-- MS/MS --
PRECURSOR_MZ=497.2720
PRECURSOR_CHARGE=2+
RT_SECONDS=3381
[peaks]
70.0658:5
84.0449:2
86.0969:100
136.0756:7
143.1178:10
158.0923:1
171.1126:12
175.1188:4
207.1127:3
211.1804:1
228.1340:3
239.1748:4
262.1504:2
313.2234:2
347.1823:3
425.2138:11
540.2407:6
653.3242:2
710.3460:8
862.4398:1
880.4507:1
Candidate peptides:
  LGLGLDYSR, 0.99
Elemental formula: C44H72N12O14; Calculated mass: 992.5291 Da; Matched intensity: 90%; Bond coverage: 8 of 8; Order not fixed by the main ion series: none
Peak assignments:
m/z 86.10: imm. L/I
m/z 136.08: imm. Y
m/z 143.12: a2
m/z 158.09: y1-17
m/z 171.11: b2
m/z 175.12: y1
m/z 228.13: internal GLG
m/z 262.15: y2
m/z 425.21: y3
m/z 540.24: y4
m/z 653.32: y5
m/z 710.35: y6
m/z 862.44: y8-18
m/z 880.45: y8

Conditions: The sample material stems from Priestia megaterium NBRC 15308 = ATCC 14581. Recorded for this sample: strain: NBRC 15308 (ATCC 14581). Proteins were cut into peptides with trypsin. Instrument for these spectra: Q Exactive.